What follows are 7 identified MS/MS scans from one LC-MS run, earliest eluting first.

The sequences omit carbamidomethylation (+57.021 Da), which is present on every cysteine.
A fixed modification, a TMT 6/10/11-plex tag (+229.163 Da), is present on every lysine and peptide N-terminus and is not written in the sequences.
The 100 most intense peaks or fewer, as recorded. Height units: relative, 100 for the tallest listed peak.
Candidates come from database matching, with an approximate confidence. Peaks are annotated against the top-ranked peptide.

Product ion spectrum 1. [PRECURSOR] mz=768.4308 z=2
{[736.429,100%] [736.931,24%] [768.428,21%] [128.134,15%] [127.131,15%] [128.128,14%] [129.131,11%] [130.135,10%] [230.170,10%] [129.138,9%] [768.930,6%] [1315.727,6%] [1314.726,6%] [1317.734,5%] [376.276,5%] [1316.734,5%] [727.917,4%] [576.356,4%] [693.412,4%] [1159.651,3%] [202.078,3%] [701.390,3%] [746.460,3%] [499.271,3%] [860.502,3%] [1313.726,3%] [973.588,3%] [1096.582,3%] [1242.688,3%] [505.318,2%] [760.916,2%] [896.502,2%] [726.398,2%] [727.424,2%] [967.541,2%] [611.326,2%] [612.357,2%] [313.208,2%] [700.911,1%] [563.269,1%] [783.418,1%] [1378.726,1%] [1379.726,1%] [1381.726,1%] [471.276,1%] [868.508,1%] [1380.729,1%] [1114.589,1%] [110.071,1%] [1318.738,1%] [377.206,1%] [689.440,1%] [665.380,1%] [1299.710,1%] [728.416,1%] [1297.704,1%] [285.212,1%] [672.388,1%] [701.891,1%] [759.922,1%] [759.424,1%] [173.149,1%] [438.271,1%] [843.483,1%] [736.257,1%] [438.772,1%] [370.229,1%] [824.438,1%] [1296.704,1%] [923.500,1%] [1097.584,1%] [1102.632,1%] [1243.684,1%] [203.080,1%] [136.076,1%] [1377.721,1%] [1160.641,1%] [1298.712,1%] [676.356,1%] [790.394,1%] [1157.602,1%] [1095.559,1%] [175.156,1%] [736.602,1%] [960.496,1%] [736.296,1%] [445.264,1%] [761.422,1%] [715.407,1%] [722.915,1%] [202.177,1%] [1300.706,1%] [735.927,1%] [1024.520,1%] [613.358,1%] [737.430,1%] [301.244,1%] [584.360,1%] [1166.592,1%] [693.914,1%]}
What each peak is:
mz,ion
376.276,y1
505.318,y2
576.356,y3
689.440,y4
746.460,y5
860.502,y6
973.588,y7
1102.632,y8
1159.651,y9
377.206,b1
563.269,b3
676.356,b4
790.394,b5
960.496,b7
843.483,y6-NH3
370.229,b2-CH4SO
499.271,b3-CH4SO
612.357,b4-CH4SO
726.398,b5-CH4SO
783.418,b6-CH4SO
896.502,b7-CH4SO
967.541,b8-CH4SO
1096.582,b9-CH4SO
736.429,prec-CH4SO++
759.424,prec-H2O++
759.922,prec-NH3++
768.428,prec++
230.170,cleaved tag
127.131,reporter
128.128,reporter
128.134,reporter
129.131,reporter
129.138,reporter
130.135,reporter
613.358,b4-CH4SO M+1
736.931,prec-CH4SO++ M+1
737.430,prec-CH4SO++ M+2
768.930,prec++ M+1
1097.584,b9-CH4SO M+1
Best hit: M[Oxidation]GELNGLAEK, very likely, 90%

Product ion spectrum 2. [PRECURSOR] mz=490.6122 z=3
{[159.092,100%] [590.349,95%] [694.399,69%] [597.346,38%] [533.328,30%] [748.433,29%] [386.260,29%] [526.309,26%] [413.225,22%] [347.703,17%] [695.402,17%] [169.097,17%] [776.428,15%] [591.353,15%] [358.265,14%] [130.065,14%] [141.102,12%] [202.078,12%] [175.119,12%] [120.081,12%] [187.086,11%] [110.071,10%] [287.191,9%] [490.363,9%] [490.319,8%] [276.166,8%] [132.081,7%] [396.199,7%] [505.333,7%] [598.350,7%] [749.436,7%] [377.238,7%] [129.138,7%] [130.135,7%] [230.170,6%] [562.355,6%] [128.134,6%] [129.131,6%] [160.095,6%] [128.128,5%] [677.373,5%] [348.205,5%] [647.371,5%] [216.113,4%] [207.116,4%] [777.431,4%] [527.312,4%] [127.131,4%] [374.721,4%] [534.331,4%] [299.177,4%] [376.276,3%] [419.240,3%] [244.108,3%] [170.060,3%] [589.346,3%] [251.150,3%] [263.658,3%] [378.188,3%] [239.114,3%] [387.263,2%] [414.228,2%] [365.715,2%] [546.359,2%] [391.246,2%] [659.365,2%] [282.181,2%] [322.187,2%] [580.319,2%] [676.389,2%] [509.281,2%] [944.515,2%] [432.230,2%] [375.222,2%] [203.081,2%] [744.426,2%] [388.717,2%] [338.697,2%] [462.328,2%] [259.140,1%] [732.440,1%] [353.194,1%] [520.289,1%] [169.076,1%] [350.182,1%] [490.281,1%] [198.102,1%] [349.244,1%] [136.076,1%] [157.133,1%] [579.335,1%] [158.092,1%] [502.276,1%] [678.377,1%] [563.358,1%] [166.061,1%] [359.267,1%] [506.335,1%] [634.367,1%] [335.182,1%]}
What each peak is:
mz,ion
175.119,y1
276.166,y2
413.225,y3
207.116,y3++
526.309,y4
263.658,y4++
597.346,y5
299.177,y5++
694.399,y6
347.703,y6++
287.191,b1
386.260,b2
533.328,b3
590.349,b4
776.428,b5
944.515,b7
158.092,y1-NH3
259.140,y2-NH3
396.199,y3-NH3
509.281,y4-NH3
579.335,y5-H2O
580.319,y5-NH3
676.389,y6-H2O
677.373,y6-NH3
338.697,y6-H2O++
432.230,y7-NH3++
358.265,a2
505.333,a3
562.355,a4
748.433,a5
141.102,internal-PA-CO
169.097,internal-PA
216.113,internal-GW-CO
239.114,internal-HT
244.108,internal-GW
251.150,internal-IH
282.181,internal-PAI
322.187,internal-AIH
419.240,internal-PAIH
520.289,internal-PAIHT
110.071,imm(H)
120.081,imm(F)
159.092,imm(W)
230.170,cleaved tag
127.131,reporter
128.128,reporter
128.134,reporter
129.131,reporter
129.138,reporter
130.135,reporter
160.095,imm(W) M+1
348.205,y6++ M+1
359.267,a2 M+1
387.263,b2 M+1
414.228,y3 M+1
506.335,a3 M+1
527.312,y4 M+1
534.331,b3 M+1
563.358,a4 M+1
591.353,b4 M+1
598.350,y5 M+1
678.377,y6-NH3 M+1
695.402,y6 M+1
749.436,a5 M+1
777.431,b5 M+1
Best hit: GVFGWPAIHTR, near certain, 99%

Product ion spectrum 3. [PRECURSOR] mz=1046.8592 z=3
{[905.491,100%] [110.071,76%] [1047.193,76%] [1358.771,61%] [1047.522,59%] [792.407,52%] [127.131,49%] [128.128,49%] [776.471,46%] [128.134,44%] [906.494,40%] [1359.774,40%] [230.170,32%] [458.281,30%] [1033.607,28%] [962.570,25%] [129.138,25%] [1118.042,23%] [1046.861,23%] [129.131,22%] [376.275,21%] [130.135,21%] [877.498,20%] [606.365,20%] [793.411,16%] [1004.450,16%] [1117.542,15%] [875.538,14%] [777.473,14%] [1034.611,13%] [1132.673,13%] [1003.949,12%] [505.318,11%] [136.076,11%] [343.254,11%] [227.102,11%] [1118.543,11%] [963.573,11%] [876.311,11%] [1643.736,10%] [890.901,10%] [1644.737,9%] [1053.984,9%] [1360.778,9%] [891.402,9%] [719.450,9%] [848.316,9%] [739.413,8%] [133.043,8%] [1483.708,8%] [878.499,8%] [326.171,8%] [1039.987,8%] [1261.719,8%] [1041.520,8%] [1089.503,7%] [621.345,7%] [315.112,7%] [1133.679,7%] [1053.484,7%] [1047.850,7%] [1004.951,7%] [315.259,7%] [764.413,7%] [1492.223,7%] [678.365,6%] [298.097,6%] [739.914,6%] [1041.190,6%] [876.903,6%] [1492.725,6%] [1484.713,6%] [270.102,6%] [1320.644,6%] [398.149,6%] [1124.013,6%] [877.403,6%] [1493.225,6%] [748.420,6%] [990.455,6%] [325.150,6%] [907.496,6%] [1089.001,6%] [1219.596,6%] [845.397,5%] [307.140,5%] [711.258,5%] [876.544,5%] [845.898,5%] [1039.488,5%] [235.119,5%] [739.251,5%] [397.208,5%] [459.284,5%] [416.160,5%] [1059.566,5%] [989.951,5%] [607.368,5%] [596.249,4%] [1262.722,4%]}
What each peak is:
mz,ion
376.275,y1
505.318,y2
606.365,y3
719.450,y4
776.471,y5
875.538,y6
962.570,y7
1033.607,y8
1132.673,y9
1261.719,y10
1358.771,y11
748.420,y12++
1117.542,y18++
343.254,b1
458.281,b2
621.345,b3
678.365,b4
792.407,b5
905.491,b6
1059.566,b8
1219.596,b9
1320.644,b10
1483.708,b11
1643.736,b12
890.901,b13++
1003.949,b15++
1053.484,b16++
1089.001,b17++
739.413,y12-H2O++
1124.013,b18-NH3++
315.259,a1
764.413,a5
877.498,a6
1041.190,prec-NH3+++
1046.861,prec+++
227.102,internal-PE
235.119,internal-HP
270.102,internal-CH-CO
298.097,internal-CH
315.112,internal-PGC
326.171,internal-PEV
397.208,internal-PEVA
416.160,internal-PGCT
739.251,internal-PGCTYC
110.071,imm(H)
133.043,imm(C(cam))
136.076,imm(Y)
230.170,cleaved tag
127.131,reporter
128.128,reporter
128.134,reporter
129.131,reporter
129.138,reporter
130.135,reporter
459.284,b2 M+1
607.368,y3 M+1
739.914,y12-H2O++ M+1
777.473,y5 M+1
793.411,b5 M+1
876.544,y6 M+1
878.499,a6 M+1
891.402,b13++ M+1
906.494,b6 M+1
907.496,b6 M+2
963.573,y7 M+1
1004.450,b15++ M+1
1004.951,b15++ M+2
1034.611,y8 M+1
1041.520,prec-NH3+++ M+1
1047.193,prec+++ M+1
1047.522,prec+++ M+2
1047.850,prec+++ M+3
1053.984,b16++ M+1
1089.503,b17++ M+1
1118.042,y18++ M+1
1118.543,y18++ M+2
1133.679,y9 M+1
1262.722,y10 M+1
1359.774,y11 M+1
1360.778,y11 M+2
1484.713,b11 M+1
1644.737,b12 M+1
Best hit: IDYGNIPGCTYCHPEVASVGLTEK, near certain, 99%

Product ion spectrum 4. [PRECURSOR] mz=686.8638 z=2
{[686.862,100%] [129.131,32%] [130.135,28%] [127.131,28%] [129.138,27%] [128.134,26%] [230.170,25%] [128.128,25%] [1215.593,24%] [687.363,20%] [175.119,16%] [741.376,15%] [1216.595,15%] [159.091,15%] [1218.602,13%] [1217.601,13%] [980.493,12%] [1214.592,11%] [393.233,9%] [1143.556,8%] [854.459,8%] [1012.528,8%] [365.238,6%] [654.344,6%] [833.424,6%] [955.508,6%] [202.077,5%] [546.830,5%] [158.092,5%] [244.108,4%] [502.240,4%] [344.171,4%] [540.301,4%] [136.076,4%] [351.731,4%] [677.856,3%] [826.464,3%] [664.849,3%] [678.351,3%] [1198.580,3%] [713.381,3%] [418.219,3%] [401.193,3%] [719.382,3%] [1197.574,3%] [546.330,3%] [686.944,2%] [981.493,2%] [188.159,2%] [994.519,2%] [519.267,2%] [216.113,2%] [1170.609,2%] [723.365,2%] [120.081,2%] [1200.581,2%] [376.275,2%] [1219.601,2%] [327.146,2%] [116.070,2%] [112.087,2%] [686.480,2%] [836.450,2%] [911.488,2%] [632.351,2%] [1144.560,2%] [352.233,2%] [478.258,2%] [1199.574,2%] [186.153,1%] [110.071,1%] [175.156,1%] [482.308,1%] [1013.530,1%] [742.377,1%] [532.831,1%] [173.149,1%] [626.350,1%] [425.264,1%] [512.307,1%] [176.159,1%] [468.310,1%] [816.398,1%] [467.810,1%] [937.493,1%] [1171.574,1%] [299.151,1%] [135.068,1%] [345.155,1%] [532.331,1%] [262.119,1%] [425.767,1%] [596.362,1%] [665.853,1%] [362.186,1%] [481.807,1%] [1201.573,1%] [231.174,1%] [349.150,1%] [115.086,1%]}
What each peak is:
mz,ion
175.119,y1
418.219,y3
519.267,y4
632.351,y5
719.382,y6
833.424,y7
980.493,y8
393.233,b1
540.301,b2
654.344,b3
741.376,b4
854.459,b5
955.508,b6
1012.528,b7
158.092,y1-NH3
344.171,y2-NH3
401.193,y3-NH3
502.240,y4-NH3
816.398,y7-NH3
723.365,b4-H2O
836.450,b5-H2O
937.493,b6-H2O
994.519,b7-H2O
365.238,a1
512.307,a2
626.350,a3
713.381,a4
826.464,a5
677.856,prec-H2O++
686.862,prec++
216.113,internal-GW-CO
244.108,internal-GW
262.119,internal-FN
327.146,internal-TGW-H2O
345.155,internal-TGW
349.150,internal-FNS
112.087,imm(R-NH3)
120.081,imm(F)
136.076,imm(Y)
159.091,imm(W)
230.170,cleaved tag
127.131,reporter
128.128,reporter
128.134,reporter
129.131,reporter
129.138,reporter
130.135,reporter
231.174,cleaved tag M+1
687.363,prec++ M+1
742.377,b4 M+1
981.493,y8 M+1
1013.530,b7 M+1
Best hit: YFNSITGWR, near certain, 99%

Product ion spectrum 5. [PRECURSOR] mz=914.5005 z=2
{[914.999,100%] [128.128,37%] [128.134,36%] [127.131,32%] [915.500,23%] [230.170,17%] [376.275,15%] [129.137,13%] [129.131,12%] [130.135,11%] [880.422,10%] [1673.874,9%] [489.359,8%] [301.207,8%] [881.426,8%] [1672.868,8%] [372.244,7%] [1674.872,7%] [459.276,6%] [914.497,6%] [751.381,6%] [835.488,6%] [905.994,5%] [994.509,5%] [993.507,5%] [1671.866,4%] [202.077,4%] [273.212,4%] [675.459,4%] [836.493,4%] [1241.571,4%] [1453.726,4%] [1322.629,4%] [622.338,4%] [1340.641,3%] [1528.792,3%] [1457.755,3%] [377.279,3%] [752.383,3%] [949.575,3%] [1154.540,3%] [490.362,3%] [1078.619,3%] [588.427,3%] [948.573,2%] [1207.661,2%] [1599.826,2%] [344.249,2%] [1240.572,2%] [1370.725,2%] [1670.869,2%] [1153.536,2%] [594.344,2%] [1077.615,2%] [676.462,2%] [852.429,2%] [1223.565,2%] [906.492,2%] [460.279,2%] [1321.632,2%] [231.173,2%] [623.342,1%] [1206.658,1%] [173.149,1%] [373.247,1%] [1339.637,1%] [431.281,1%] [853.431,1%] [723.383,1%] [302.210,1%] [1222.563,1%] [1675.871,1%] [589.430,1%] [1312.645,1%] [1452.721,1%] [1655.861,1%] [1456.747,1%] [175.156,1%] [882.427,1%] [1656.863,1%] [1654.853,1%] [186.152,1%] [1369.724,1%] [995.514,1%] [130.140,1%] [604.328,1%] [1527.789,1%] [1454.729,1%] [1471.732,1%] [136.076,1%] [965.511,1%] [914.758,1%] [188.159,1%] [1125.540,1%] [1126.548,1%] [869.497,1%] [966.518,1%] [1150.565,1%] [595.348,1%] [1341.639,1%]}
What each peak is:
mz,ion
376.275,y1
489.359,y2
588.427,y3
675.459,y4
835.488,y5
948.573,y6
1077.615,y7
1206.658,y8
1369.724,y9
1456.747,y10
1527.789,y11
301.207,b1
372.244,b2
459.276,b3
622.338,b4
751.381,b5
880.422,b6
993.507,b7
1153.536,b8
1240.572,b9
1339.637,b10
1452.721,b11
604.328,b4-H2O
1222.563,b9-H2O
1321.632,b10-H2O
273.212,a1
344.249,a2
431.281,a3
594.344,a4
723.383,a5
852.429,a6
965.511,a7
1125.540,a8
914.497,prec++
136.076,imm(Y)
230.170,cleaved tag
127.131,reporter
128.128,reporter
128.134,reporter
129.131,reporter
129.137,reporter
130.135,reporter
130.140,reporter
231.173,cleaved tag M+1
302.210,b1 M+1
373.247,b2 M+1
377.279,y1 M+1
460.279,b3 M+1
490.362,y2 M+1
589.430,y3 M+1
595.348,a4 M+1
623.342,b4 M+1
676.462,y4 M+1
752.383,b5 M+1
836.493,y5 M+1
853.431,a6 M+1
881.426,b6 M+1
882.427,b6 M+2
949.575,y6 M+1
966.518,a7 M+1
994.509,b7 M+1
995.514,b7 M+2
1078.619,y7 M+1
1126.548,a8 M+1
1154.540,b8 M+1
1223.565,b9-H2O M+1
Best hit: AASYEEICSVIK, near certain, 99%

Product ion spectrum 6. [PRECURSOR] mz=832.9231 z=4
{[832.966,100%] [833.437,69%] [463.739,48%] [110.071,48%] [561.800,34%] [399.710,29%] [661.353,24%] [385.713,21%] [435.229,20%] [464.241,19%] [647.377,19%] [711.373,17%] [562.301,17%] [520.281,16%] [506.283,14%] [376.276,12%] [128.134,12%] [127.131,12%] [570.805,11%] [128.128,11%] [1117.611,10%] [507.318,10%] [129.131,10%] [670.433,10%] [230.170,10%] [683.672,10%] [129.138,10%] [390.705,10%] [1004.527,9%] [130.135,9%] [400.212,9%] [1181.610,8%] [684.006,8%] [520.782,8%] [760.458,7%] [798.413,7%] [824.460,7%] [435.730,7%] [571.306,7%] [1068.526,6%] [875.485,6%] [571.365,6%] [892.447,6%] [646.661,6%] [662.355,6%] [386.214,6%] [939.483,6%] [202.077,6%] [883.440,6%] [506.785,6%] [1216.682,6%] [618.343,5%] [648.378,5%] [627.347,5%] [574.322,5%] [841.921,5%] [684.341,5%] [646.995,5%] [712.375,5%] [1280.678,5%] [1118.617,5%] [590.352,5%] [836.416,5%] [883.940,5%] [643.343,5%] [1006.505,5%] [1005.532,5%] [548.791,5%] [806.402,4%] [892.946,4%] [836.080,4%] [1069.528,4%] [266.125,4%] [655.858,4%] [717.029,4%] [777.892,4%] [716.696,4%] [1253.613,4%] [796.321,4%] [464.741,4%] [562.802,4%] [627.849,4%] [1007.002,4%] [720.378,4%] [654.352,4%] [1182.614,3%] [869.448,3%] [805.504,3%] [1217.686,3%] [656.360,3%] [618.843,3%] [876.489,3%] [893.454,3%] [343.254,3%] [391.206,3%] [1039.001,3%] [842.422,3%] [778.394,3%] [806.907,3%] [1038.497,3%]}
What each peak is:
mz,ion
376.276,y1
507.318,y2
654.352,y3
711.373,y4
824.460,y5
939.483,y6
1068.526,y7
1181.610,y8
1280.678,y9
1038.497,y17++
343.254,b1
574.322,b3
661.353,b4
798.413,b5
399.710,b5++
869.448,b6
435.229,b6++
463.739,b7++
520.281,b8++
570.805,b9++
627.347,b10++
655.858,b11++
720.378,b12++
777.892,b13++
806.402,b14++
841.921,b15++
892.447,b16++
683.672,b18+++
716.696,b19+++
590.352,y3-CH4SO
647.377,y4-CH4SO
760.458,y5-CH4SO
875.485,y6-CH4SO
1004.527,y7-CH4SO
1117.611,y8-CH4SO
1216.682,y9-CH4SO
1006.505,y17-CH4SO++
643.343,b4-H2O
390.705,b5-H2O++
561.800,b9-H2O++
618.343,b10-H2O++
883.440,b16-H2O++
266.125,internal-HQ
110.071,imm(H)
230.170,cleaved tag
127.131,reporter
128.128,reporter
128.134,reporter
129.131,reporter
129.138,reporter
130.135,reporter
391.206,b5-H2O++ M+1
400.212,b5++ M+1
435.730,b6++ M+1
464.241,b7++ M+1
464.741,b7++ M+2
520.782,b8++ M+1
562.301,b9-H2O++ M+1
562.802,b9-H2O++ M+2
571.306,b9++ M+1
618.843,b10-H2O++ M+1
627.849,b10++ M+1
648.378,y4-CH4SO M+1
656.360,b11++ M+1
662.355,b4 M+1
684.006,b18+++ M+1
684.341,b18+++ M+2
712.375,y4 M+1
717.029,b19+++ M+1
778.394,b13++ M+1
806.907,b14++ M+1
842.422,b15++ M+1
876.489,y6-CH4SO M+1
883.940,b16-H2O++ M+1
892.946,b16++ M+1
893.454,b16++ M+2
1005.532,y7-CH4SO M+1
1007.002,y17-CH4SO++ M+1
1039.001,y17++ M+1
1069.528,y7 M+1
1118.617,y8-CH4SO M+1
1182.614,y8 M+1
1217.686,y9-CH4SO M+1
Best hit: ICASHAGLTLGEDGATHQVLEDIGM[Oxidation]MK, very likely, 95%

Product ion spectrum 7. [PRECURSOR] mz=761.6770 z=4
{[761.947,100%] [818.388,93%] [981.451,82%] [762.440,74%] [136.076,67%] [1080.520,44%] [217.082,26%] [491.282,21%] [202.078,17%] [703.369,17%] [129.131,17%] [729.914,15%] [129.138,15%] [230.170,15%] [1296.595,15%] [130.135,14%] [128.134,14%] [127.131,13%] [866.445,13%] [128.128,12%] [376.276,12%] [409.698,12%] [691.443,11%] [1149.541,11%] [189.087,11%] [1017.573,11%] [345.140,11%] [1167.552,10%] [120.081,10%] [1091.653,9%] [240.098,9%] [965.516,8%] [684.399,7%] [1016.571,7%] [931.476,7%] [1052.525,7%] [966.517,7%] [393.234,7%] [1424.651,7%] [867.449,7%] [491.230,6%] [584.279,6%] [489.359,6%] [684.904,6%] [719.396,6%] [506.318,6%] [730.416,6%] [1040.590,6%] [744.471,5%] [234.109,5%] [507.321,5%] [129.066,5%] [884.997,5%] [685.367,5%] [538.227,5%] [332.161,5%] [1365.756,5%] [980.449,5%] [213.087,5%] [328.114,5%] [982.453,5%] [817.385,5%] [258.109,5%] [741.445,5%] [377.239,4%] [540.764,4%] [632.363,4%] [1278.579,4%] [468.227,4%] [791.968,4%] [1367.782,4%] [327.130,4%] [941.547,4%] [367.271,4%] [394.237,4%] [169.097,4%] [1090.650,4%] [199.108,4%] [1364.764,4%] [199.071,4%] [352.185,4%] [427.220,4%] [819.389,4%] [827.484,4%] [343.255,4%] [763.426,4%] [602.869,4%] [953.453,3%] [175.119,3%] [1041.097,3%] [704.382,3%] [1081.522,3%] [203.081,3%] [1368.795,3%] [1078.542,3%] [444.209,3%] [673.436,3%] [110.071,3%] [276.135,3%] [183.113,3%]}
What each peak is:
mz,ion
376.276,y1
367.271,y2++
1091.653,y5
602.869,y6++
1367.782,y7
684.399,y7++
866.445,b6
965.516,b7
685.367,b5-H2O
136.076,imm(Y)
230.170,cleaved tag
127.131,reporter
128.128,reporter
128.134,reporter
129.131,reporter
129.138,reporter
130.135,reporter
684.904,y7++ M+1
867.449,b6 M+1
966.517,b7 M+1
1368.795,y7 M+1
Best hit: VETGSYVPTLDATIYIENDKK, near certain, 99%

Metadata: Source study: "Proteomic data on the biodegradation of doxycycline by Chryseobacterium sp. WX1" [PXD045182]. Sample from Chryseobacterium sp. P567. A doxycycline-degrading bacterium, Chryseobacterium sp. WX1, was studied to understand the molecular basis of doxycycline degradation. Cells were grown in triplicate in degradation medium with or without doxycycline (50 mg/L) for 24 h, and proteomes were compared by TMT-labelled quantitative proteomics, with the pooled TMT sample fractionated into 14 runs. The sample: strain: WX1; material: cells; time: 24 h; medium: doxycycline degradation medium. Proteins were subjected to digestion with trypsin. Precursors were fragmented using HCD; instrument: Orbitrap Exploris 480.